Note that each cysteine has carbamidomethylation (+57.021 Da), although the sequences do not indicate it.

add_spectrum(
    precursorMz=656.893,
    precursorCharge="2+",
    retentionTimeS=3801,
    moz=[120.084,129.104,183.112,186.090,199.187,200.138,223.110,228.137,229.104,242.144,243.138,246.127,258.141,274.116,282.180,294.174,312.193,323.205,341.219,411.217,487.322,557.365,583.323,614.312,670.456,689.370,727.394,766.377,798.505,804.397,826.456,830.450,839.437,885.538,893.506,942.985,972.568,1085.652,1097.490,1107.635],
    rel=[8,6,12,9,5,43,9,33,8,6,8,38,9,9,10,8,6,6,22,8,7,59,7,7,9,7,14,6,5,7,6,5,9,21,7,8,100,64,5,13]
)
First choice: NLLSSQLPTLVK
Probability correct: 99%
PTMs: none | Calculated mass: 1311.7762 Da | Intensity explained: 61% | Cleavages seen: 6 of 11 | Observed mass: 1311.771 Da
Fragment annotation: 557.365 y5+, 670.456 y6+, 798.505 y7+, 885.538 y8+, 972.568 y9+, 1085.652 y10+, 228.137 b2+, 341.219 b3+, 129.104 y1-H2O+, 323.205 b3-H2O+, 411.217 b4-NH3+, 200.138 a2+, 312.193 int LPT

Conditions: The sample comes from Cyprinus carpio. The study examines how common carp skin mucus proteins change after exposure to the ciliate parasite Ichthyophthirius multifiliis. Fish were exposed by cohabitation with naturally infected gourami, and their skin mucus was sampled at 1 and 9 days post-exposure, alongside non-exposed controls (3 fish per group). Sample details: material: skin mucus; treatment: Ichthyophthirius multifiliis exposure by cohabitation; time: 1 day post-exposure; group: exposed 1 day. Peptides were produced with trypsin as the protease. Note that the instrument was TripleTOF 5600.